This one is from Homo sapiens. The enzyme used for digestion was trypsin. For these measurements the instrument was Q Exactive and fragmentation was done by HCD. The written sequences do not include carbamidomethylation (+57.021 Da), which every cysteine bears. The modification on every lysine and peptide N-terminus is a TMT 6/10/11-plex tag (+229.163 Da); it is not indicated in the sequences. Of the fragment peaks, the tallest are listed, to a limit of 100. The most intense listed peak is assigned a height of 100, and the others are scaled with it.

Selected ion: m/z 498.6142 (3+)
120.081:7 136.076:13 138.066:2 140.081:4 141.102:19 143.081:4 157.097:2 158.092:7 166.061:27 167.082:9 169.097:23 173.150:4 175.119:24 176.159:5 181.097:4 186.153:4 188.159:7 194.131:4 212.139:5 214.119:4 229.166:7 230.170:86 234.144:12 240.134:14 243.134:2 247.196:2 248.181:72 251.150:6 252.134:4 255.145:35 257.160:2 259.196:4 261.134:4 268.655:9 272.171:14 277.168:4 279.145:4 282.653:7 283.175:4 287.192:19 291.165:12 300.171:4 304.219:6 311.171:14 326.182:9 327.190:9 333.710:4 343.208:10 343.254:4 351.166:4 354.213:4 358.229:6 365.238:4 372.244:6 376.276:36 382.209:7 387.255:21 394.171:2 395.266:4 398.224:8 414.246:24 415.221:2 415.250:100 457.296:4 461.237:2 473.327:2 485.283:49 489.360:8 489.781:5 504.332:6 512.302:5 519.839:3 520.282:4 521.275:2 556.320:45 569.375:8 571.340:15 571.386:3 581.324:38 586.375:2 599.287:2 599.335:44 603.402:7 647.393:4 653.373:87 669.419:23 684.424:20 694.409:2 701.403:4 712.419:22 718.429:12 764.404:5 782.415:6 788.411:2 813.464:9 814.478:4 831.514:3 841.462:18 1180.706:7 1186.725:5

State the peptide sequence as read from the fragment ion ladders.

Precursor record: m/z 498.6142 | charge 3+ | neutral mass 1492.821 Da.

y ladder (C-terminus first), start = water + proton (19.018):
y1 175.119: +156.101 = R
y2 272.171: +97.052 = P
y3 343.208: +71.037 = A
y4 414.246: +71.038 = A
y5 485.283: +71.037 = A
y6 556.320: +71.037 = A
y7 653.373: +97.053 = P
y8 782.415: +129.042 = E
Subtracting the last y ion from MH+: 711.41 = residues left unassigned

Take a proton (1.007) as the start and read the b series from the N-terminus:
b1 287.192: +286.185 = G with the terminal +229.16
b2 415.250: +128.058 = Q
b3 512.302: +97.052 = P
b4 599.335: +87.033 = S
b5 712.419: +113.084 = L/I
b6 841.462: +129.043 = E

The peptide that matches is GQPSLEPAAAAPR, with a calculated mass of 1492.820 Da. The mass differences alone cannot distinguish L from I.

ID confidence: firm, 99%
Fragment annotation:
* 141.102 = int PA-CO
* 143.081 = int AA
* 158.092 = y1-NH3
* 169.097 = int PA
* 175.119 = y1
* 214.119 = int AAA
* 230.170 = cleaved tag
* 240.134 = int PAA
* 243.134 = int LE
* 255.145 = y2-NH3
* 259.196 = a1
* 272.171 = y2
* 287.192 = b1
* 311.171 = int PAAA
* 326.182 = y3-NH3
* 327.190 = y7^2
* 343.208 = y3
* 382.209 = int PAAAA
* 387.255 = a2
* 398.224 = b2-NH3
* 414.246 = y4
* 415.250 = b2
* 485.283 = y5
* 512.302 = b3
* 556.320 = y6
* 571.340 = a4
* 581.324 = b4-H2O
* 599.335 = b4
* 653.373 = y7
* 684.424 = a5
* 694.409 = b5-H2O
* 712.419 = b5
* 764.404 = y8-H2O
* 782.415 = y8
* 813.464 = a6
* 841.462 = b6